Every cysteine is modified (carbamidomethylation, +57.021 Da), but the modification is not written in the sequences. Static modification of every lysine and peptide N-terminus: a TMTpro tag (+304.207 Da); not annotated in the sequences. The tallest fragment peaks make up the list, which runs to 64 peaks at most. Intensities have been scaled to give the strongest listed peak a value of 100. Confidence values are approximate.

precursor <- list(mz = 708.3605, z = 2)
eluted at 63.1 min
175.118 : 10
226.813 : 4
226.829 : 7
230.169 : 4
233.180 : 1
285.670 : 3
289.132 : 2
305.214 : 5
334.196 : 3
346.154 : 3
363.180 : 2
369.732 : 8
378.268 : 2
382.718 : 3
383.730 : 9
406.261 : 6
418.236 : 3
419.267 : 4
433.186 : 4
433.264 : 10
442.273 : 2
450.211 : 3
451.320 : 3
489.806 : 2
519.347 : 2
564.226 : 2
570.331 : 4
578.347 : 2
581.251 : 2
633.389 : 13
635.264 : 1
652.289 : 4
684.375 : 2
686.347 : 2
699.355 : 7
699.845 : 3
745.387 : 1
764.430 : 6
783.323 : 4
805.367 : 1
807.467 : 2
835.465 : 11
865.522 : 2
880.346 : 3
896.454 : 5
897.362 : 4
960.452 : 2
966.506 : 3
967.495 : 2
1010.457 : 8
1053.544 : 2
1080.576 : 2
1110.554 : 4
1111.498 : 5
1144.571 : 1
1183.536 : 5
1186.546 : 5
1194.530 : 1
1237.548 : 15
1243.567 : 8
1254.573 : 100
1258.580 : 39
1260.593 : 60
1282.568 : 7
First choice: TLNMAMSGMR
Conf.: 99%
Other candidates: none
Modified residues: only the fixed ones | Formula: C51[13C]7H103N15[15N]2O17S3 | Monoisotopic mass: 1414.7056 Da | Intensity explained: 26% | Measured neutral mass: 1414.706 Da
Peak annotations: 633.389: b3, 835.465: b5, 175.118: y1, 1010.457: y9, 699.355: parent-18^2, 764.430: b4, 406.261: b1, 305.214: tag ion, 1110.554: b8, 783.323: y7, 897.362: y8, 433.186: y4-17, 652.289: y6, 966.506: b6, 346.154: y3-17, 450.211: y4, 880.346: y8-17, 699.845: parent-17^2, 363.180: y3, 807.467: a5, 519.347: b2, 289.132: y2-17, 1053.544: b7, 564.226: y5-17, 581.251: y5, 378.268: a1, 635.264: y6-17

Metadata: Proteins were subjected to digestion with trypsin. The experiment used Orbitrap Fusion Lumos as its mass spectrometer.